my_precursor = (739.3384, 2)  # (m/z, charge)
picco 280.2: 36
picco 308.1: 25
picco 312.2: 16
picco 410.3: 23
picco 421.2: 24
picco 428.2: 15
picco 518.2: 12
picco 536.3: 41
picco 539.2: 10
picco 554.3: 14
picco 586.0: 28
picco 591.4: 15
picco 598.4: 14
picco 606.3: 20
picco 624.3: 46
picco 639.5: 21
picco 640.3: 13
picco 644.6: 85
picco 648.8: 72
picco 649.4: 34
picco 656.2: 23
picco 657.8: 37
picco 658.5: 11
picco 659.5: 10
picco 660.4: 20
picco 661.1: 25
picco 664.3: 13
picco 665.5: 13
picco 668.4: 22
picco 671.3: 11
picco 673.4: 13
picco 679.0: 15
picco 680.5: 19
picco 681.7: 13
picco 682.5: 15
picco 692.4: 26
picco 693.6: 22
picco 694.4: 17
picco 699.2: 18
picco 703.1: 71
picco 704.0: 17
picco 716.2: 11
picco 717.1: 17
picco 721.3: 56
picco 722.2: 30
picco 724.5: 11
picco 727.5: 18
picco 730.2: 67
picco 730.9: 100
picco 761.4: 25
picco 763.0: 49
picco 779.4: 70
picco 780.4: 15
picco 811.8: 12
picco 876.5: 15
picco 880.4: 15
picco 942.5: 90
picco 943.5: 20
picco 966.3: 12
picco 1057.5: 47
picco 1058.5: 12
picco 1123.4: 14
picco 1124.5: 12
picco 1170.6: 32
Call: C(cam)FIDYPKKEDY
Match confidence: secure, 99%
PTMs: carbamidomethylation on C1
Precursor mass error: +1.8 ppm
Intensity explained: 39%
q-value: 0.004
Neutral mass: 1476.662 Da
Peptide ends: one end was not made by the enzyme
Order not shown by the fragments: C1-F2, K8-D10
Annotated peaks: 942.5: y7; 648.8: b10++; 779.4: y6; 730.2: precursor-H2O++; 1057.5: y8; 536.3: b4; 280.2: a2; 1170.6: y9; 586.0: y9++; 308.1: b2; 761.4: y6-H2O; 421.2: b3; 943.5: y7 isotope; 699.2: b5; 682.5: y5; 780.4: y6 isotope; 554.3: y4; 664.3: y5-H2O; 1058.5: y8 isotope; 518.2: b4-H2O; 671.3: a5

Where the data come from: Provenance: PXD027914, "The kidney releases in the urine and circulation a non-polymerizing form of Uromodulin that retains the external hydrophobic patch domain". The sample material stems from Homo sapiens. The sample: method: Orbitrap Fusion Lumos, chymotrypsin digest, CID. Protease: chymotrypsin. Fragmentation was carried out by CID. Fragments were measured at unit resolution, so match them within 0.5 m/z.